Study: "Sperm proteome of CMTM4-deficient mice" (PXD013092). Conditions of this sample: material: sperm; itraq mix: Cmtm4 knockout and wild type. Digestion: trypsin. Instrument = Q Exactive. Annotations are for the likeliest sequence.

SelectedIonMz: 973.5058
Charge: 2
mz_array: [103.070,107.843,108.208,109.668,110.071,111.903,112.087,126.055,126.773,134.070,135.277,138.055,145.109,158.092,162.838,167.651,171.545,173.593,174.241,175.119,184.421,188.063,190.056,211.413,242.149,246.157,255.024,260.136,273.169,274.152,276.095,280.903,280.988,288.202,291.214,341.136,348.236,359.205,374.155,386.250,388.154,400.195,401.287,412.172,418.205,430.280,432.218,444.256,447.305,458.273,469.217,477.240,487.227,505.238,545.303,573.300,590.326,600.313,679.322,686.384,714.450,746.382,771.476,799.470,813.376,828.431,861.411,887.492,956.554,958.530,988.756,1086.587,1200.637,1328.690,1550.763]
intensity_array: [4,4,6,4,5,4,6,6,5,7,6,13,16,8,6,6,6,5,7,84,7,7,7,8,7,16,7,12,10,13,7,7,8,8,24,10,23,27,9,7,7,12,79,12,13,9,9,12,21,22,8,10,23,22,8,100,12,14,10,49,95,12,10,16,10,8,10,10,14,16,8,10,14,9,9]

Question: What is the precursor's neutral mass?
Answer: 1944.997 Da, from (m/z − 1.00728) × 2.

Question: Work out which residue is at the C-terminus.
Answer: It is arginine (R).

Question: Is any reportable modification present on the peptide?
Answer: Modified: yes (an iTRAQ 4-plex tag on the N-terminus).

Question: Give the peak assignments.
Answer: 175.119 [y1] | 487.227 [b4-H2O] | 505.238 [b4] | 246.157 [a1] | 958.530 [y8] | 145.109 [cleaved tag] | 1200.637 [y10] | 600.313 [b5-H2O] | 418.205 [b3] | 274.152 [b1] | 746.382 [b6] | 400.195 [b3-H2O] | 477.240 [a4] | 1086.587 [y9] | 887.492 [y7] | 432.218 [y3] | 1328.690 [y11] | 158.092 [y1-NH3] | 545.303 [y4] | 112.087 [immonium R-NH3]

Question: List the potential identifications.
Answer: [iTRAQ4plex]-EGSSLQNQALQTLQER, probability 99%

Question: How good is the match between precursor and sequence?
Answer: Error -0.8 ppm vs. calculated m/z 973.5066.

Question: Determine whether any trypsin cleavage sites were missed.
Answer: No missed cleavages.

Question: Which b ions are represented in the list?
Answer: b1, b3, b4 and b6.

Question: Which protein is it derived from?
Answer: Golgin subfamily A member 5 (Golga5, Q9QYE6), residues 336 to 351.